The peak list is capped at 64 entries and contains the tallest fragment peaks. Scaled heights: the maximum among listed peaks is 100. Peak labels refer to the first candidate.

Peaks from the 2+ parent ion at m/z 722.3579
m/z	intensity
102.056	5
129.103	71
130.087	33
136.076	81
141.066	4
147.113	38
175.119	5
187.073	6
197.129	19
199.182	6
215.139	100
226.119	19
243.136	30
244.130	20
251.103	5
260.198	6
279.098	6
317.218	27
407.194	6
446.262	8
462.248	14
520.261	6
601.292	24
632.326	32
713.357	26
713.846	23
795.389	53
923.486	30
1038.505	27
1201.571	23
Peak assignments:
| m/z | ion |
|---|---|
| 215.14 | a2 |
| 136.08 | immonium Y |
| 129.10 | y1-H2O |
| 795.39 | y7 |
| 147.11 | y1 |
| 130.09 | y1-NH3 |
| 632.33 | y6 |
| 243.14 | b2 |
| 923.49 | y8 |
| 317.22 | y3 |
| 1038.51 | y9 |
| 713.36 | parent-H2O++ |
| 601.29 | y10++ |
| 1201.57 | y10 |
| 713.85 | parent-NH3++ |
| 244.13 | int(DK) |
| 462.25 | y8++ |
| 446.26 | y4 |
| 187.07 | int(GE) |
| 260.20 | y2 |
| 407.19 | int(YDK) |
| 279.10 | int(YD) |
| 251.10 | int(YD-CO) |
| 102.06 | a1 |
Ranking:
1. ELYDKYGEEGLK | 99%
PTMs: none | Molecular formula: C65H98N14O23 | Calculated monoisotopic mass: 1442.6929 Da | Precursor error: +5.8 ppm | Intensity explained: 92% | Bond coverage: 9 of 11 | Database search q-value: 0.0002 | From protein: Heat shock protein (ddj1, Q54VQ1) | Residues: 63-74 | Precursor neutral mass: 1442.701 Da

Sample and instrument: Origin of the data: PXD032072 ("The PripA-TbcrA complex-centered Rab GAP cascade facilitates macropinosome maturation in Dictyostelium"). Sampled organism(s): Dictyostelium discoideum. The digest was prepared with trypsin. Fragmentation by HCD; spectra measured on Q Exactive.